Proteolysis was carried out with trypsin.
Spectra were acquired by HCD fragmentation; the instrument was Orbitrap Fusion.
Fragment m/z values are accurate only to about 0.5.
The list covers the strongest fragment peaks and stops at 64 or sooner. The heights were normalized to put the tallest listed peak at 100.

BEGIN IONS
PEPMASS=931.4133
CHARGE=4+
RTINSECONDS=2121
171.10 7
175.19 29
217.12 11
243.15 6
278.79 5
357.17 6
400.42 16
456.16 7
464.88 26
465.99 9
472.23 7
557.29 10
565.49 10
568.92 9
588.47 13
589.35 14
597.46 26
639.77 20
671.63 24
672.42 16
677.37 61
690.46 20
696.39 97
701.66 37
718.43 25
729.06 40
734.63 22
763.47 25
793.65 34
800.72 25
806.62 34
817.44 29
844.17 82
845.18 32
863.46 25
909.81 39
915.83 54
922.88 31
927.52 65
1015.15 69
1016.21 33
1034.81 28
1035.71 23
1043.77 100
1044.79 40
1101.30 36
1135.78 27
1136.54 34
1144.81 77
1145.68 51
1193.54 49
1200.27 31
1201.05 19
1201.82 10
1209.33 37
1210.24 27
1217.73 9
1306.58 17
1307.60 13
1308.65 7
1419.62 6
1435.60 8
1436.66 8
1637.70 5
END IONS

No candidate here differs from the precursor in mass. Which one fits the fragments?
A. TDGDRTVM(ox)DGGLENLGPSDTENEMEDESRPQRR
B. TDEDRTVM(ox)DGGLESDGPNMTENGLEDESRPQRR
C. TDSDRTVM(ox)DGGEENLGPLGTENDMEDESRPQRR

Option B.

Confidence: confident
Annotated peaks:
* 175.19 = y1
* 278.79 = y4++
* 357.17 = y5++
* 464.88 = y7++
* 729.06 = y12++
* 793.65 = y13++
* 1015.15 = y17++
* 677.37 = y17+++
* 1043.77 = y18++
* 696.39 = y18+++
* 1101.30 = y19++
* 734.63 = y19+++
* 1144.81 = y20++
* 763.47 = y20+++
* 1209.33 = y21++
* 806.62 = y21+++
* 863.46 = y23+++
* 217.12 = b2
* 817.44 = b7
* 1136.54 = b10
* 568.92 = b10++
* 1193.54 = b11
* 597.46 = b11++
* 1306.58 = b12
* 1435.60 = b13
* 1637.70 = b15
* 1135.78 = y20-H2O++
* 1200.27 = y21-H2O++
* 588.47 = b11-H2O++
* 589.35 = a5
* 400.42 = y6++ or b7-H2O++
* 718.43 = b6 or b13++
* 844.17 = y14++ or y22+++
* 1307.60 = b12 isotope
* 1436.66 = b13 isotope